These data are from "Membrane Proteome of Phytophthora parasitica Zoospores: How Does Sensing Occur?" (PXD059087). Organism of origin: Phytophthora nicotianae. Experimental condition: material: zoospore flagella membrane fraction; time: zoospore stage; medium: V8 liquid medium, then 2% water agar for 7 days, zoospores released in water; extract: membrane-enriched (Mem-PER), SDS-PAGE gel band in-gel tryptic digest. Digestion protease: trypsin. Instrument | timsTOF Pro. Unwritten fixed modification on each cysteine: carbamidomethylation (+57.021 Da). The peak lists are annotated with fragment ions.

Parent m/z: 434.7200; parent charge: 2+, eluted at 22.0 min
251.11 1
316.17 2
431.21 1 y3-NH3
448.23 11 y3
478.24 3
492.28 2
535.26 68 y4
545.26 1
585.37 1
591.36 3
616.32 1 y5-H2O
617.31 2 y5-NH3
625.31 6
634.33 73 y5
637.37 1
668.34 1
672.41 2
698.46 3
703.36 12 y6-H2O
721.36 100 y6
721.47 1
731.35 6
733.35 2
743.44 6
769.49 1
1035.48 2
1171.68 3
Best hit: FSVSWSR
Probability: 0.99
Elemental formula: C40H57N11O11; Monoisotopic mass: 867.4239 Da; Error: +1.8 ppm; Matched intensity: 85%; Bond coverage: 4 of 6; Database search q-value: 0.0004